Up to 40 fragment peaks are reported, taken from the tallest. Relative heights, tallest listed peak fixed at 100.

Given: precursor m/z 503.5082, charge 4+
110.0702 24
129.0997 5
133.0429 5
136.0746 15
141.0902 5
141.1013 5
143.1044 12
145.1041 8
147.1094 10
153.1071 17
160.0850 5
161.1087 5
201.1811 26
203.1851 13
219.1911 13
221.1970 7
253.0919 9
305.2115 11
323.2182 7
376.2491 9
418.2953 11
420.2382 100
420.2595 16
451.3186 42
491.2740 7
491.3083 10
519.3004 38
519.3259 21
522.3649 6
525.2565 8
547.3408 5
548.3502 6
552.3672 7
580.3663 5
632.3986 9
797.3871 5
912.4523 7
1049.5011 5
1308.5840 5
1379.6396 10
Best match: [+304.2054]-DVLAC[+57.0215]VHDGC[+57.0215]EK[+304.2054]
Match probability: 0.99
Monoisotopic mass: 2010.0124 Da; Explained intensity: 54%; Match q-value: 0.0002; Source protein: Purple acid phosphatase (Ahy_A08g041228, A0A445C231); Precursor neutral mass: 2010.004 Da; Order not fixed by the main ion series: C5-V6, D8-C10
Ions assigned: 110.0702 [imm H] | 133.0429 [imm C(cam)] | 253.0919 [int. HD] | 305.2115 [whole tag] | 420.2382 [b1] | 451.3186 [y1] | 491.3083 [a2] | 519.3004 [b2] | 525.2565 [y6^2] | 580.3663 [y2] | 632.3986 [b3] | 912.4523 [y5] | 1049.5011 [y6] | 1308.5840 [y8] | 1379.6396 [y9]

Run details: The sample is from Arachis hypogaea. Experimental condition: run type: fraction series; material: shell; extract: high-pH reversed-phase peptide fraction; itraq channels: mixed treatment conditions. Proteins were subjected to digestion with trypsin. These spectra were measured on TripleTOF 5600.